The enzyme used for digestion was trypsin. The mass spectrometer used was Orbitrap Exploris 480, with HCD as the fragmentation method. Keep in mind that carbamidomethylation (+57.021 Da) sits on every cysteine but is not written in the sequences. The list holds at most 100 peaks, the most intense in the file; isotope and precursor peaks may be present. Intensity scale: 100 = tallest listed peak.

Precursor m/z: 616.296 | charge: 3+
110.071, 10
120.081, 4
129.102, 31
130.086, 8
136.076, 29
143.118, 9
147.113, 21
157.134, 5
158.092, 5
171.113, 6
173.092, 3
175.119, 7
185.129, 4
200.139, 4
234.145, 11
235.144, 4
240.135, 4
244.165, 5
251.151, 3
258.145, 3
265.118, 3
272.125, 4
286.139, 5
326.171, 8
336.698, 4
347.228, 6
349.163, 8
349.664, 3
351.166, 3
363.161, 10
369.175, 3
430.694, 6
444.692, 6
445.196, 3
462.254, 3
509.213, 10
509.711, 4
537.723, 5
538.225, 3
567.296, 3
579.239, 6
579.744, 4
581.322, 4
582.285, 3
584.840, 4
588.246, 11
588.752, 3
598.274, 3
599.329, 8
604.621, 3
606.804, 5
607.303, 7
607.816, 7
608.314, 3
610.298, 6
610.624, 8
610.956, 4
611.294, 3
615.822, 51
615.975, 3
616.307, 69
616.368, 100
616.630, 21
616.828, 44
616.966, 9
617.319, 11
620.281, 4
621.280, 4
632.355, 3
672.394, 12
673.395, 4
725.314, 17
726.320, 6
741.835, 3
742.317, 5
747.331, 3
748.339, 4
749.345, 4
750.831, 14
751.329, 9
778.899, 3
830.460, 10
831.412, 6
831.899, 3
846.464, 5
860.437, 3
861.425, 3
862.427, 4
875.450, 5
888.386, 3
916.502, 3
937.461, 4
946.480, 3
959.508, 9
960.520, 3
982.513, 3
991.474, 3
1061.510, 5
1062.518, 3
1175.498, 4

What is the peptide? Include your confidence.
NAMRDHYEGTPLDISK (prob. 99%)

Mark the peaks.
147.113,y1
234.145,y2
347.228,y3
462.254,y4
672.394,y6
336.698,y6++
830.460,y8
959.508,y9
831.412,y14++
725.314,b6
363.161,b6++
888.386,b7
444.692,b7++
509.213,b8++
537.723,b9++
1175.498,b10
750.831,b13++
129.102,y1-H2O
130.086,y1-NH3
579.239,b10-H2O++
741.835,b13-H2O++
742.317,b13-NH3++
158.092,a2
610.298,precursor-H2O+++
610.624,precursor-NH3+++
326.171,int. PLD
110.071,Imm-H
136.076,Imm-Y
445.196,b7++ M+1
509.711,b8++ M+1
538.225,b9++ M+1
579.744,b10-H2O++ M+1
610.956,precursor-NH3+++ M+1
611.294,precursor-NH3+++ M+2
673.395,y6 M+1
726.320,b6 M+1
751.329,b13++ M+1
960.520,y9 M+1

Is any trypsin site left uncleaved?
1 left uncut: after R4.

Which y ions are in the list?
y1, y2, y3, y4, y6, y8, y9 and y14.

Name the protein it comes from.
Dipeptidase (pepDA, A0A6N2W284, Bacteroides intestinalis), residues 300 to 315; number of other genes with the same peptide: 6.